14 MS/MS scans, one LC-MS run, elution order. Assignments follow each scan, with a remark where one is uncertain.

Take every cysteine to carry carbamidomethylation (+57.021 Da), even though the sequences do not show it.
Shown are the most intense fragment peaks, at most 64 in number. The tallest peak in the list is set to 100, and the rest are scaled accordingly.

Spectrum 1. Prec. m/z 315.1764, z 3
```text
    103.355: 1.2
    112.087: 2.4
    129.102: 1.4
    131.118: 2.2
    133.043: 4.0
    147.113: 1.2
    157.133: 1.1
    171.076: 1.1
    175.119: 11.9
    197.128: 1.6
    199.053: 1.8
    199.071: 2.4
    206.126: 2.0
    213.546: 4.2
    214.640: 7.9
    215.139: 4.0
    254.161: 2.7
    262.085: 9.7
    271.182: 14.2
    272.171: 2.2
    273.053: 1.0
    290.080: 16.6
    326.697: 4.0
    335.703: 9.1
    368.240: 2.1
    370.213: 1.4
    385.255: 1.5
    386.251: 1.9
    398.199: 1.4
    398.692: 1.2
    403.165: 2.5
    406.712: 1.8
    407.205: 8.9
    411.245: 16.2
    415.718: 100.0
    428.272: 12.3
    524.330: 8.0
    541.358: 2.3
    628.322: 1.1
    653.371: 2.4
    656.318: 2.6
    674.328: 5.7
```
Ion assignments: y1 +R at 175.119; y3 +PR at 428.272; y3(2+) at 214.640; y4 +I at 541.358; y4(2+) at 271.182; y5(2+) +E at 335.703; y6(2+) +C at 415.718; b3 +ICE at 403.165; y3-NH3 at 411.245; y3-NH3(2+) at 206.126; y4-NH3 at 524.330; y5-NH3 at 653.371; y5-H2O(2+) at 326.697; y6-H2O(2+) at 406.712; y6-NH3(2+) at 407.205; internal-PR at 254.161; internal-CE-CO at 262.085; internal-CE at 290.080; imm(R-NH3) at 112.087; imm(C(cam)) at 133.043; y3(2+) 13C at 215.139
Possible peptides: {"ICEIPRR": "90%"}
Modifications: only the fixed ones
Chemical formula: C39H70N14O11S
Calculated mass: 942.5069 Da
Error: +0.5 ppm

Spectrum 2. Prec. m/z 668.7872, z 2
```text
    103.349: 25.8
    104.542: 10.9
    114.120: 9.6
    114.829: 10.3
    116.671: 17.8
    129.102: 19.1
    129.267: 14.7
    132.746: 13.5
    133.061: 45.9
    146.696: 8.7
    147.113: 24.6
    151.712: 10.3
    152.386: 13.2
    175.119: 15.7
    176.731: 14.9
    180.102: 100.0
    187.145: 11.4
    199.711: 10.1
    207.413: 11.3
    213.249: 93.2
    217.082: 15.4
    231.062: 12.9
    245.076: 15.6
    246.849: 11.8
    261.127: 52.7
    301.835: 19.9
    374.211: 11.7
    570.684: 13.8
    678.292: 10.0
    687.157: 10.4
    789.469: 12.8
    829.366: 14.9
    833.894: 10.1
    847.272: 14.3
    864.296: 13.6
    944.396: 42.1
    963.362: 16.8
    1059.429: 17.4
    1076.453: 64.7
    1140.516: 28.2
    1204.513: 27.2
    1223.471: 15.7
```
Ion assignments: nothing assigned
Possible peptides: unknown

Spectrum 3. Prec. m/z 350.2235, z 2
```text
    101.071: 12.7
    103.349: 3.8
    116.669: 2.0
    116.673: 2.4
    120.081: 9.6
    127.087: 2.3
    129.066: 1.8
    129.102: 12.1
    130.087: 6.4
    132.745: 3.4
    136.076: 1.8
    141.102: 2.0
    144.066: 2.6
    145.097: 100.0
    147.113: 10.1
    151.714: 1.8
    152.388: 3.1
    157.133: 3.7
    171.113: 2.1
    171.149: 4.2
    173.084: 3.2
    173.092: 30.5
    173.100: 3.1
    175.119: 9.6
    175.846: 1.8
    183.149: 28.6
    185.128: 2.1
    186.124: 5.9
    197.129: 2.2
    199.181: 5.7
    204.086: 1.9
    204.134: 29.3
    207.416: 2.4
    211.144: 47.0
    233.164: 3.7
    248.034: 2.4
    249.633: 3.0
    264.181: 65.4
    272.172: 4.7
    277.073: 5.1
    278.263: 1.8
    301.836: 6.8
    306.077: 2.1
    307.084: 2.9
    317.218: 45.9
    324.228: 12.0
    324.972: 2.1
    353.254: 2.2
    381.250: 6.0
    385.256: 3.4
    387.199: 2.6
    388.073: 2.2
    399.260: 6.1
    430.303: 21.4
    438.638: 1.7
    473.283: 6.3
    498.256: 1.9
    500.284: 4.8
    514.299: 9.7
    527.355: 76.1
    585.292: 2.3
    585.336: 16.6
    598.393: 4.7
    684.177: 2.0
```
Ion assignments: y1 +K at 147.113; y2 +G at 204.134; y3 +I at 317.218; y4 +L at 430.303; y5 +P at 527.355; y5(2+) at 264.181; y6 +A at 598.393; b2 +TA at 173.092; y1-H2O at 129.102; y1-NH3 at 130.087; y2-H2O at 186.124; a2 at 145.097; internal-IG at 171.113; internal-PL-CO at 183.149; internal-PL at 211.144; internal-PLI at 324.228; internal-PLIG at 381.250
Possible peptides: {"TAPLIGK": "98%"}
Modifications: none
Chemical formula: C32H58N8O9
Calculated mass: 698.4327 Da
Error: -0.3 ppm

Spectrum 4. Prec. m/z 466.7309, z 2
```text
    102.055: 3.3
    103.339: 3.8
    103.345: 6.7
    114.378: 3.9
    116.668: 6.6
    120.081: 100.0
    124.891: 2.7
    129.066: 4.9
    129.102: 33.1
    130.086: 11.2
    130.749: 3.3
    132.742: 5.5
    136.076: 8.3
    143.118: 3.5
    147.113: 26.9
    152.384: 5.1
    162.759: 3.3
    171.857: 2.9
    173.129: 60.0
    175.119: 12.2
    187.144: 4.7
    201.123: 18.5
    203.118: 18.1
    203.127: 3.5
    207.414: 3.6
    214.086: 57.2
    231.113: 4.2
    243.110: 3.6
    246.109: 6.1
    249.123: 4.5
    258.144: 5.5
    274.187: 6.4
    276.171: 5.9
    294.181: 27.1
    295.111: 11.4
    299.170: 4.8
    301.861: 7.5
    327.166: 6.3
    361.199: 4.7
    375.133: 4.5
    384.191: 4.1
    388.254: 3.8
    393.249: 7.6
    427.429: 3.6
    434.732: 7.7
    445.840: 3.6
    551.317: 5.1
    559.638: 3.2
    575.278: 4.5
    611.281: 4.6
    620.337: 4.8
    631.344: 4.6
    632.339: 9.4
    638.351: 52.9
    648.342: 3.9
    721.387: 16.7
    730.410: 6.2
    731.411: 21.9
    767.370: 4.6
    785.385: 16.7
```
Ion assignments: y1 +K at 147.113; y2 +F at 294.181; y3 +V at 393.249; y5 +GT at 551.317; y6 +S at 638.351; y7 +M(+15.99) at 785.385; b2 +FM(+15.99) at 295.111; y1-H2O at 129.102; y1-NH3 at 130.086; y2-H2O at 276.171; y6-H2O at 620.337; y7-CH4SO at 721.387; y7-H2O at 767.370; y7-H2O(2+) at 384.191; b2-CH4SO at 231.113; b6-CH4SO at 575.278; precursor-CH4SO(2+) at 434.732; internal-SGT at 246.109; internal-GTV at 258.144; imm(F) at 120.081
Possible peptides: {"FM(+15.99)SGTVFK": "95%"}
Modifications: oxidation on M2
Chemical formula: C43H65N9O12S
Calculated mass: 931.4473 Da
Error: -0.1 ppm

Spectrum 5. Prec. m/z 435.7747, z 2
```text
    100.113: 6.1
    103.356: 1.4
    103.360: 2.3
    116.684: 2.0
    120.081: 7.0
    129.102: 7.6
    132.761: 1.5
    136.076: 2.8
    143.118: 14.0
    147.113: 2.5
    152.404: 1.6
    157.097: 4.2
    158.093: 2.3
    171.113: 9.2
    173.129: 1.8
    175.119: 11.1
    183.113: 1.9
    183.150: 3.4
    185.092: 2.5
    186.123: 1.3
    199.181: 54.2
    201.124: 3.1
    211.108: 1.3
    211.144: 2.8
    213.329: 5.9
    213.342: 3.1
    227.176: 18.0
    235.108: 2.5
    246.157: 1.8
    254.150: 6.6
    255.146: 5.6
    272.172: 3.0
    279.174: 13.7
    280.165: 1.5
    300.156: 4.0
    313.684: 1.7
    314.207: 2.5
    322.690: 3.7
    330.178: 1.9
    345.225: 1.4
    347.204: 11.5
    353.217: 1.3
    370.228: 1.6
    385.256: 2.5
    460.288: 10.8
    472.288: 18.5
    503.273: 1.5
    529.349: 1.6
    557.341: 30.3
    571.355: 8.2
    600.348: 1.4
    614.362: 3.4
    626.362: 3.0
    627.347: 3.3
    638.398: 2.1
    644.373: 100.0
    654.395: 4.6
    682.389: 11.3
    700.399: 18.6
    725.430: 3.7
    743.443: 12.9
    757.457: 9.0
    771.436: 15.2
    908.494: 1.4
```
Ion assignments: y1 +R at 175.119; y2 +A at 246.157; y3 +T at 347.204; y4 +I at 460.288; y5 +P at 557.341; y5(2+) at 279.174; y6 +S at 644.373; y6(2+) at 322.690; y7 +I at 757.457; b2 +LI at 227.176; b3 +S at 314.207; y1-NH3 at 158.093; y3-NH3 at 330.178; y6-H2O at 626.362; y6-NH3 at 627.347; y6-H2O(2+) at 313.684; y7-H2O(2+) at 370.228; a2 at 199.181; internal-SP-CO at 157.097; internal-IS-CO at 173.129; internal-IS-H2O at 183.113; internal-PI-CO at 183.150; internal-SP at 185.092; internal-IS at 201.124; internal-PI at 211.144
Possible peptides: {"LISPITAR": "99%"}
Modifications: none
Chemical formula: C39H71N11O11
Calculated mass: 869.5335 Da
Error: +1.6 ppm

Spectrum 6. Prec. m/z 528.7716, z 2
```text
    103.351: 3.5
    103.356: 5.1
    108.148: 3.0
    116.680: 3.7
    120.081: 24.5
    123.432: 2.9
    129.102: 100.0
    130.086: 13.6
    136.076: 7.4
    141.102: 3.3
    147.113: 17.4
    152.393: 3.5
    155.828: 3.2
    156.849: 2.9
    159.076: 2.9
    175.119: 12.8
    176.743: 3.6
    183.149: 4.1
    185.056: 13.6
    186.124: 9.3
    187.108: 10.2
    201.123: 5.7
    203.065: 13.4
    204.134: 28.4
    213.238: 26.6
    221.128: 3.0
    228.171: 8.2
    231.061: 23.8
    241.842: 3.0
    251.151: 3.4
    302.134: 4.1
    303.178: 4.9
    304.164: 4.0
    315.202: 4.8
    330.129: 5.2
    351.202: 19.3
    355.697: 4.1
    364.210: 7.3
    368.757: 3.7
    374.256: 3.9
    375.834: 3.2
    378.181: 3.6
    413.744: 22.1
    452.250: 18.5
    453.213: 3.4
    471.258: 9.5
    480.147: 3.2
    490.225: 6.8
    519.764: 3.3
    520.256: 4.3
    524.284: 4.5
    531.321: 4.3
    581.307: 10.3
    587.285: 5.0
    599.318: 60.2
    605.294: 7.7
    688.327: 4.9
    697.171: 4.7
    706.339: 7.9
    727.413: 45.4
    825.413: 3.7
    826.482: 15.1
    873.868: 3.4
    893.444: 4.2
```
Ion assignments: y1 +K at 147.113; y2 +G at 204.134; y3 +F at 351.202; y4 +T at 452.250; y5 +F at 599.318; b5 at 605.294; b6 +T at 706.339; y1-H2O at 129.102; y1-NH3 at 130.086; y2-H2O at 186.124; y2-NH3 at 187.108; y5-H2O at 581.307; b5-H2O at 587.285; b6-H2O at 688.327; precursor-H2O(2+) at 519.764; precursor-NH3(2+) at 520.256; internal-FTFG at 453.213; imm(F) at 120.081
Possible peptides: {"IQDTFTFGK": "75%"}

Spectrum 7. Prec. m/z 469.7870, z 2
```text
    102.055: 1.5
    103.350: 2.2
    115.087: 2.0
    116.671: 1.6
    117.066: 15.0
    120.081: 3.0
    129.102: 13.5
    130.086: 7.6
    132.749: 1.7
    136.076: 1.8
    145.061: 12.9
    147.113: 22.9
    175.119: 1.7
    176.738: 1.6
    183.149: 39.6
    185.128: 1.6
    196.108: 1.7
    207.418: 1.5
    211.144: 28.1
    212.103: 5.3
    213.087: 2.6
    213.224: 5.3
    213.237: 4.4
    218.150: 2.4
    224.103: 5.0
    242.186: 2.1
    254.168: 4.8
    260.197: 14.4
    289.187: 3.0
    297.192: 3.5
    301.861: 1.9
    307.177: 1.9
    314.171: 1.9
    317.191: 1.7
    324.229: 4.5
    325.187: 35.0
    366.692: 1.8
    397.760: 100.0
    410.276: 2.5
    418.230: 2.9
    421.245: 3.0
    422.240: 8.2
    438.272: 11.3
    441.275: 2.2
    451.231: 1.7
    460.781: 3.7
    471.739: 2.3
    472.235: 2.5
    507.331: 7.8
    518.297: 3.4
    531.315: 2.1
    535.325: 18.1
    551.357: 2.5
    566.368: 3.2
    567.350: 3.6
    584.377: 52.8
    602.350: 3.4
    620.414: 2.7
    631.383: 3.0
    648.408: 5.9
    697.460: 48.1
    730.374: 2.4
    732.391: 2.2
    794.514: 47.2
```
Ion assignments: y1 +K at 147.113; y2 +I at 260.197; y5 +NPI at 584.377; y6 +L at 697.460; y7 +P at 794.514; y7(2+) at 397.760; y8(2+) +S at 441.275; b2 +GS at 145.061; y1-H2O at 129.102; y1-NH3 at 130.086; y2-H2O at 242.186; y5-NH3 at 567.350; b3-H2O at 224.103; b5-H2O at 451.231; a2 at 117.066; precursor-H2O(2+) at 460.781; internal-PL-CO at 183.149; internal-PL at 211.144; internal-NP at 212.103; internal-PII at 324.229; internal-PLN at 325.187; internal-PLNP at 422.240; internal-LNPI at 438.272; internal-PLNPI at 535.325; internal-PLNPII at 648.408
Possible peptides: {"GSPLNPIIK": "95%"}
Modifications: none
Chemical formula: C43H75N11O12
Calculated mass: 937.5597 Da
Error: -0.2 ppm

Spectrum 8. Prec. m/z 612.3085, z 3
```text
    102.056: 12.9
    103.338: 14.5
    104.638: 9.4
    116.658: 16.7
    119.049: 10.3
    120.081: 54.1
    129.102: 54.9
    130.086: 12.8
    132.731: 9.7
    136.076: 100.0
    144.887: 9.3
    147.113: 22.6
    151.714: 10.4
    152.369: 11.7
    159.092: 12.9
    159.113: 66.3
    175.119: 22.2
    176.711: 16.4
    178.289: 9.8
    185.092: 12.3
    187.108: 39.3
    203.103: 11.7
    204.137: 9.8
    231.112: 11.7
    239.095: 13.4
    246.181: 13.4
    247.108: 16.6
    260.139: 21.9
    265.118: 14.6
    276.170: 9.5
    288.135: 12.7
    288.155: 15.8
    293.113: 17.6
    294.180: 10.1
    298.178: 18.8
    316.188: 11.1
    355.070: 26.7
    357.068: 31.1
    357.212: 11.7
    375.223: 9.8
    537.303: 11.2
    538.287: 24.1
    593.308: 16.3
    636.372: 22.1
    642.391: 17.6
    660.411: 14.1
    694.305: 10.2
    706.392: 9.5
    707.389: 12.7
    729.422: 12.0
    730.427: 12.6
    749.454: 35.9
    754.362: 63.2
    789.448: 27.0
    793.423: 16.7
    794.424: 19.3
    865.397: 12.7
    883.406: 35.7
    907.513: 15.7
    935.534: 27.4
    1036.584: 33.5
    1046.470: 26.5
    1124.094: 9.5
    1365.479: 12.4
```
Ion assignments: y1 +K at 147.113; y2 +V at 246.181; y3 +E at 375.223; y4 +Y at 538.287; y6 +SE at 754.362; y7 +E at 883.406; y8 +Y at 1046.470; b2 +FK at 276.170; b6 at 660.411; b7 +E at 789.448; y1-H2O at 129.102; y1-NH3 at 130.086; y3-H2O at 357.212; y7-H2O at 865.397; b6-H2O at 642.391; imm(E) at 102.056; imm(F) at 120.081; imm(Y) at 136.076
Possible peptides: {"FKITGLEYESEYEVK": "99%"}
Modifications: none
Chemical formula: C85H127N17O28
Calculated mass: 1833.9036 Da
Error: +0.0 ppm

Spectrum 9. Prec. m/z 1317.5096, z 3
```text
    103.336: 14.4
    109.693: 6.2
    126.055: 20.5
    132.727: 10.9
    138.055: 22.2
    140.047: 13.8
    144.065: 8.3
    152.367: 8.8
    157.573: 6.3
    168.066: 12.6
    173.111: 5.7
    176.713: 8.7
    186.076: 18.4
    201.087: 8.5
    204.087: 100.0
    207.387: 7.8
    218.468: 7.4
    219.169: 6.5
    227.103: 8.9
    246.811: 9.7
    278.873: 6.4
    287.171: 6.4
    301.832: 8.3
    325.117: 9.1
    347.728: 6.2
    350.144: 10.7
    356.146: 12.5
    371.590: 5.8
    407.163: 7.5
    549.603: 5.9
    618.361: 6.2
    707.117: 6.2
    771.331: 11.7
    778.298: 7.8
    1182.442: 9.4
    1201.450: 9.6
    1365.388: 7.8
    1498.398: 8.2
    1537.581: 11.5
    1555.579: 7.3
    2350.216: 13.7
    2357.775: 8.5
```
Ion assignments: nothing assigned
Possible peptides: unidentified

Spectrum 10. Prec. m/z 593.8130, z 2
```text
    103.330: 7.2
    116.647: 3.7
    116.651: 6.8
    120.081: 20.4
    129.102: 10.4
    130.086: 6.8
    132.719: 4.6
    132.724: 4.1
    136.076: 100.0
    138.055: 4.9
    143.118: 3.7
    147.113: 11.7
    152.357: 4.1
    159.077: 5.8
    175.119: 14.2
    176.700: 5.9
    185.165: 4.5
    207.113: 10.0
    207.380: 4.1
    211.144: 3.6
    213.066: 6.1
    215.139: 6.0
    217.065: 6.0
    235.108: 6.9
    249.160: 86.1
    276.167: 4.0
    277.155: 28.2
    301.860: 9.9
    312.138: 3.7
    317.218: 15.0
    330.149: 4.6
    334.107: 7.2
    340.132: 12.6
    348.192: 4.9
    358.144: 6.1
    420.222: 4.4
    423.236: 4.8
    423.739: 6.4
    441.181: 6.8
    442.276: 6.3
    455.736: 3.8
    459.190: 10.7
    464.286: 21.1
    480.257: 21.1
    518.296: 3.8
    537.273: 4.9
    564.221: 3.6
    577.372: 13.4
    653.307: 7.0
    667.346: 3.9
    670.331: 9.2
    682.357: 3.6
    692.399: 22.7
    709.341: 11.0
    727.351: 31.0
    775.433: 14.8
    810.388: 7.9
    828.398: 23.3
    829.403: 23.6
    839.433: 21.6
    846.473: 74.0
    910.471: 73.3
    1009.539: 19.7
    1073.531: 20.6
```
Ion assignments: y1 +K at 147.113; y3 +GL at 317.218; y4 +F at 464.286; y5 +L at 577.372; y6 +D at 692.399; y7 +M(+15.99) at 839.433; y7(2+) at 420.222; y8 +A at 910.471; y8(2+) at 455.736; y9 +Y at 1073.531; y9(2+) at 537.273; b2 +LY at 277.155; b3 +A at 348.192; y1-H2O at 129.102; y1-NH3 at 130.086; y7-CH4SO at 775.433; y8-CH4SO at 846.473; y8-CH4SO(2+) at 423.739; y9-CH4SO at 1009.539; a2 at 249.160; internal-YA-CO at 207.113; internal-YA at 235.108; internal-AM(+15.99)D at 334.107; imm(F) at 120.081; imm(Y) at 136.076
Possible peptides: {"LYAM(+15.99)DLFGLK": "98%"}
Modifications: oxidation on M4
Chemical formula: C56H87N11O15S
Calculated mass: 1185.6104 Da
Error: +0.9 ppm

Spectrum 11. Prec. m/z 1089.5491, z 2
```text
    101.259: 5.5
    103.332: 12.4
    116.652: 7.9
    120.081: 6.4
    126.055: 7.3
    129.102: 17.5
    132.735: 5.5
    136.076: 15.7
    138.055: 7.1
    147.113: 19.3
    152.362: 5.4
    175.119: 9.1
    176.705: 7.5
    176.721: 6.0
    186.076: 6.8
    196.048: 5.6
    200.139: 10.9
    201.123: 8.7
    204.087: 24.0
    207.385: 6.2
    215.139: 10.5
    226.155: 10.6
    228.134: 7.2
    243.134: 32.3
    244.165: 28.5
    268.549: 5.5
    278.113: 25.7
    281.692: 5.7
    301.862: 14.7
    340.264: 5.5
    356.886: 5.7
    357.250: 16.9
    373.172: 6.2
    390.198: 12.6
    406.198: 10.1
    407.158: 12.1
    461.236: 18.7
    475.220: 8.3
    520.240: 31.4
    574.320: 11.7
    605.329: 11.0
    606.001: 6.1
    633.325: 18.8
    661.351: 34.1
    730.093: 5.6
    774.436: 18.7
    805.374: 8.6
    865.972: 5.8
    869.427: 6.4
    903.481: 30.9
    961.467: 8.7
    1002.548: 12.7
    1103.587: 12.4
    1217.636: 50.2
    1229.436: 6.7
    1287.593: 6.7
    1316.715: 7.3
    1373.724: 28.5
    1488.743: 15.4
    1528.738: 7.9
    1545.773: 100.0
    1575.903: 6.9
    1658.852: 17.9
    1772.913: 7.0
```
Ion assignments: nothing assigned
Possible peptides: no confident match

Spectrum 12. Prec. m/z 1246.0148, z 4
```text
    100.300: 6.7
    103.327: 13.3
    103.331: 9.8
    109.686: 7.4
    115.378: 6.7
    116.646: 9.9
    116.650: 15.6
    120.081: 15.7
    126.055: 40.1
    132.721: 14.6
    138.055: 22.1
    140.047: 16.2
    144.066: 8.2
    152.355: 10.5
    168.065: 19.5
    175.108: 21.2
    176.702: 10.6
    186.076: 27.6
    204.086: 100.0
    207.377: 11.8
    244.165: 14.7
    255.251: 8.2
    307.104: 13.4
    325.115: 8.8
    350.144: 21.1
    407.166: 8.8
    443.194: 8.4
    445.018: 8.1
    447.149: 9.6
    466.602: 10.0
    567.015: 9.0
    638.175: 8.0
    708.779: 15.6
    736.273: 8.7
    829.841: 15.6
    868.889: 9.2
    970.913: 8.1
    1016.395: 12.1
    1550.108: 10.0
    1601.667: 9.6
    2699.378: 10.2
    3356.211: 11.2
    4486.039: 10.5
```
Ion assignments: nothing assigned
Possible peptides: unassigned

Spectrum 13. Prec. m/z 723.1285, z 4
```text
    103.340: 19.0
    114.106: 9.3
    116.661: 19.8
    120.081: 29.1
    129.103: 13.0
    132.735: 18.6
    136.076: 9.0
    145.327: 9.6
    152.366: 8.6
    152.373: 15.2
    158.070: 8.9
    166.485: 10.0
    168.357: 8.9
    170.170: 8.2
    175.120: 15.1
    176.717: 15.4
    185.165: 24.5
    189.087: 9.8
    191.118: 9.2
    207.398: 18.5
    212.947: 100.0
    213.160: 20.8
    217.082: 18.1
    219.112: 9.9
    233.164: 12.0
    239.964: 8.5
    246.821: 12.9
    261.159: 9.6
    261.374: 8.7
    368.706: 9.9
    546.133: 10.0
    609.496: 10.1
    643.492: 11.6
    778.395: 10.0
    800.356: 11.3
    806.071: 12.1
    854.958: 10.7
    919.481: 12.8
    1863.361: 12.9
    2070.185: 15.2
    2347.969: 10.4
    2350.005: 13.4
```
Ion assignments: nothing assigned
Possible peptides: unknown

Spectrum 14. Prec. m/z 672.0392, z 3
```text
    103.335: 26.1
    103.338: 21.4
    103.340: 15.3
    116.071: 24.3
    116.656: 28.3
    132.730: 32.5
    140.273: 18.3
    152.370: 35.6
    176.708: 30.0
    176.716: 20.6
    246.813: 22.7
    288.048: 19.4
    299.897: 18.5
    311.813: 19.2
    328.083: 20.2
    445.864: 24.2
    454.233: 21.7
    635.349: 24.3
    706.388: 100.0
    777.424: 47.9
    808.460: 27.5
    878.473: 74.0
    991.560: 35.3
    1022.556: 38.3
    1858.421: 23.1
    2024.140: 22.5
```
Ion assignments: nothing assigned
Possible peptides: not identified

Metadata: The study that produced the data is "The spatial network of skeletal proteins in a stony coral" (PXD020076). The sample was sourced from Stylophora pistillata. Peptides were generated by digestion with trypsin. Spectra were acquired on Q Exactive HF.